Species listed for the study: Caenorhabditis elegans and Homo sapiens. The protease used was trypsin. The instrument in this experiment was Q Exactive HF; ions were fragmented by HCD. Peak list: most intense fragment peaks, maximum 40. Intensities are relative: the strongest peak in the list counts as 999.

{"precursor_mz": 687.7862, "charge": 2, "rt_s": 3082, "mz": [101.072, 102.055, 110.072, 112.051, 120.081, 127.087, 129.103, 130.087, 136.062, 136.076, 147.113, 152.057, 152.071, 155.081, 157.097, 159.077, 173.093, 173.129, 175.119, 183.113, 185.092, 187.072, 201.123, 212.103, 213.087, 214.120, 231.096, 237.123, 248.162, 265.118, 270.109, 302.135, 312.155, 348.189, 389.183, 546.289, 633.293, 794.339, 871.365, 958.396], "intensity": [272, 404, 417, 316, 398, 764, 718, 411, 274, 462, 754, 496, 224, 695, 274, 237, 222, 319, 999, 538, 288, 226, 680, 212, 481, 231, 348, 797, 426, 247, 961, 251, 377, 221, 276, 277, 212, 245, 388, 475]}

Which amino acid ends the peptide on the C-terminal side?
K, that is, lysine.

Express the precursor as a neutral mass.
Applying (m/z − 1.00728) × 2 yields 1373.558 Da.

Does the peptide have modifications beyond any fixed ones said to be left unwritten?
Yes, the peptide bears carbamidomethylation on C7.

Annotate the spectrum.
147.113	y1
248.162	y2
871.365	y7
958.396	y8
155.081	b2
270.109	b3
129.103	y1-H2O
130.087	y1-NH3
127.087	a2
101.072	Q immonium
120.081	F immonium
136.076	Y immonium

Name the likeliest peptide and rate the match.
1. GPDFSGC(cam)YQDTK, probability 0.99

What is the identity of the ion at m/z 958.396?
m/z 958.396, ion y8, the last 8 residues (SGCYQDTK), charge 1+.

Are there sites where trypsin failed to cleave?
There are none.

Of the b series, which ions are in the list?
b2 and b3.

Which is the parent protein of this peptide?
Asparagine synthetase [glutamine-hydrolyzing] (asns-2, Q21463, Caenorhabditis elegans), residues 34 to 45.